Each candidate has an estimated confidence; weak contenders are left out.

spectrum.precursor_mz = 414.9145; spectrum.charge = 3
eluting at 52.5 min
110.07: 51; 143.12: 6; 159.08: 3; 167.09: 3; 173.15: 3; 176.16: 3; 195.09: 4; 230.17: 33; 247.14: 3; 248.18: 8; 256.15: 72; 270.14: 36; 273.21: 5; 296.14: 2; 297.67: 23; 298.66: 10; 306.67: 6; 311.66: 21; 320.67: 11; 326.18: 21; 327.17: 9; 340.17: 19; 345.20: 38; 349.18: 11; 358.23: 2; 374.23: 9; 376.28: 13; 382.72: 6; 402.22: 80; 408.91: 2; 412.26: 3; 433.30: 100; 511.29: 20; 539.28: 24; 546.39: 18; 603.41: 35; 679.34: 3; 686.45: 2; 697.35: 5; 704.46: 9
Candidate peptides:
1. (+229.16)-N(+0.98)GHTGIGK(+229.16) (prob. 0.99)
Modifications: a TMT 6/10/11-plex tag on the N-terminus, deamidation on N1 and a TMT 6/10/11-plex tag on K8 | Molecular formula: C48[13C]8H93N13[15N]2O16 | Monoisotopic mass: 1241.7134 Da | Precursor mass error: +6.7 ppm | Intensity explained: 76% | Bond coverage: 7 of 7 | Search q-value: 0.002 | Residues whose order the peaks leave open: none
What each peak is:
immonium H	110.07
int. TG	159.08
int. GH-CO	167.09
int. GH	195.09
intact tag	230.17
b3(2+)	270.14
int. GHT	296.14
b4-H2O(2+)	311.66
b4(2+)	320.67
b5-H2O(2+)	340.17
b1	345.20
b5(2+)	349.18
a2	374.23
y1	376.28
b2	402.22
p-H2O(3+)	408.91
y6-H2O(2+)	412.26
y2	433.30
a3	511.29
b3	539.28
y3	546.39
y4	603.41
b5-H2O	679.34
y5-H2O	686.45
b5	697.35
y5	704.46

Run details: Species: Desulfitobacterium hafniense DCB-2. Sample conditions: strain: DCB-2; material: cells; extract: OFF-Gel peptide fraction; fraction: 09. The enzyme used for digestion was trypsin. Mass spectrometer Orbitrap Fusion Lumos, fragmentation HCD.